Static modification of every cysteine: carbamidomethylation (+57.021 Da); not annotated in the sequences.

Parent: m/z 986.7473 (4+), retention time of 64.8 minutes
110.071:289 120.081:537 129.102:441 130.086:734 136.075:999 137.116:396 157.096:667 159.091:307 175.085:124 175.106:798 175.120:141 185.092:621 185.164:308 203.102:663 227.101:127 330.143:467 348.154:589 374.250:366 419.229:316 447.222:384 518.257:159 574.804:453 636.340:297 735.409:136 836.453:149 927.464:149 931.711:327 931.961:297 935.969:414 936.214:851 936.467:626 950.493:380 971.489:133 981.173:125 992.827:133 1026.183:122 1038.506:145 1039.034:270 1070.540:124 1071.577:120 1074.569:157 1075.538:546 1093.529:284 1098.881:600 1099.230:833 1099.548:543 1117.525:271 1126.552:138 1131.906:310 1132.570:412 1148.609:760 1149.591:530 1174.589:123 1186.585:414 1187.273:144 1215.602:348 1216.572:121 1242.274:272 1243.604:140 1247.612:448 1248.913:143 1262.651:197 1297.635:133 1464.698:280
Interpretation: TTPSYVAFTDTERLIGDAAKNQVAMNPTNTVFDAKR selected as M+1 - 0.90
Molecular formula: C171H272N48O57S; Theoretical neutral mass: 3941.9582 Da; Share of listed intensity explained: 53%; Cleavages seen: 14 of 35; From protein: Heat shock cognate 71 kDa protein (HSPA8, P11142); Protein positions: 37-72; Order not fixed by the main ion series: P3-Y5, A7-F8, T9-N21, Q22-V23, A24-M25, P27-T28, F32-D33, A34-K35
Interpreted peaks:
110.071 289 unknown
120.081 537 imm. F
129.102 441 unknown
130.086 734 unknown
136.075 999 imm. Y
137.116 396 unknown
157.096 667 unknown
159.091 307 unknown
175.085 124 unknown
175.106 798 a2
175.120 141 y1
185.092 621 b2-H2O
185.164 308 unknown
203.102 663 b2
227.101 127 unknown
330.143 467 int(PSY-H2O)
348.154 589 int(PSY)
374.250 366 y3
419.229 316 int(VAFT)
447.222 384 int(PSYV)
518.257 159 int(PSYVA)
574.804 453 y10++
636.340 297 y5
735.409 136 y6
836.453 149 y7
927.464 149 unknown
931.711 327 unknown
931.961 297 unknown
935.969 414 y34++++
936.214 851 y34++++ 13C
936.467 626 y34++++ 13C2
950.493 380 y8
971.489 133 unknown
981.173 125 unknown
992.827 133 unknown
1026.183 122 y28+++
1038.506 145 unknown
1039.034 270 unknown
1070.540 124 unknown
1071.577 120 unknown
1074.569 157 unknown
1075.538 546 unknown
1093.529 284 unknown
1098.881 600 y30+++
1099.230 833 unknown
1099.548 543 unknown
1117.525 271 unknown
1126.552 138 b21++
1131.906 310 y31+++
1132.570 412 unknown
1148.609 760 y10
1149.591 530 unknown
1174.589 123 unknown
1186.585 414 unknown
1187.273 144 unknown
1215.602 348 unknown
1216.572 121 unknown
1242.274 272 unknown
1243.604 140 unknown
1247.612 448 y34+++
1248.913 143 unknown
1262.651 197 y11
1297.635 133 unknown
1464.698 280 y13

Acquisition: The sample material stems from Homo sapiens. Conditions of this sample: material: cell lysate; method: SILAC, Q Exactive; silac pair: MCF-10A vs MCF-7. The digesting enzyme was trypsin. Ion dissociation was performed by HCD.